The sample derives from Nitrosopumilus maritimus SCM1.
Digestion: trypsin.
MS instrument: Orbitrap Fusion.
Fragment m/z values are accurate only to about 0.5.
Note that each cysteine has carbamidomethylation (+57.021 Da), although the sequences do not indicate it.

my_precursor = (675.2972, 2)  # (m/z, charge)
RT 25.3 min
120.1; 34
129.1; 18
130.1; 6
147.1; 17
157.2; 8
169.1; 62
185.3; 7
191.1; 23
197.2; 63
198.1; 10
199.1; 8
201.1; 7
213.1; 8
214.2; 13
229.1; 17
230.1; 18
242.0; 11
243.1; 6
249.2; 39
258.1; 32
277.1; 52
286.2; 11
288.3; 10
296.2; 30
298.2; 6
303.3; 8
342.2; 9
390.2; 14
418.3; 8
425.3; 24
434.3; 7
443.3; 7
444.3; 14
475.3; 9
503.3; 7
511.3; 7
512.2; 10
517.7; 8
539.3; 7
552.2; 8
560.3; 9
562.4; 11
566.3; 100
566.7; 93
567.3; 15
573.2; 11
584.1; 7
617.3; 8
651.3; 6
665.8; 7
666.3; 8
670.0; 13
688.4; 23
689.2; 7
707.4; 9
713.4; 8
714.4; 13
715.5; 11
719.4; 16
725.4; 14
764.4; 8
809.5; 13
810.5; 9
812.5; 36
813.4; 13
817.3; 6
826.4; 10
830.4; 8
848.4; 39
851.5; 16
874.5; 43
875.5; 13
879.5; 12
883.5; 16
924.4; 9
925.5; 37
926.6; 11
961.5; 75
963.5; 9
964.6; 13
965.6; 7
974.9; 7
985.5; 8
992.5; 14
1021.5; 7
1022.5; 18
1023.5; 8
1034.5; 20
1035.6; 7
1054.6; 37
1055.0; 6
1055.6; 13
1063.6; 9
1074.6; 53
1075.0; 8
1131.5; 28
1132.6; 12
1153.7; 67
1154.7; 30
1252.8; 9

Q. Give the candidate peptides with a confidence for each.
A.
- AFPCWDEPEAK 0.99

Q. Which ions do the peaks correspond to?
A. [(120.1, "imm F"), (129.1, "y(1)-H2O"), (147.1, "y(1)"), (191.1, "a(2)"), (288.3, "a(3)"), (298.2, "b(3)-H2O"), (444.3, "y(4)"), (517.7, "y(8)^2"), (566.3, "y(9)^2"), (573.2, "y(5)"), (666.3, "precursor-H2O^2"), (688.4, "y(6)"), (689.2, "y(6) isotope"), (874.5, "y(7)"), (875.5, "y(7) isotope"), (985.5, "b(8)-H2O"), (1034.5, "y(8)"), (1035.6, "y(8) isotope"), (1131.5, "y(9)")]

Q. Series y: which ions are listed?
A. y1, y4, y5, y6, y7, y8 and y9.

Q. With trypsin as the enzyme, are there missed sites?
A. No, none.

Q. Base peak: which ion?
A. The ion observed at m/z 566.3 is y(9)^2. It represents the last 9 residues (PCWDEPEAK), charge 2+.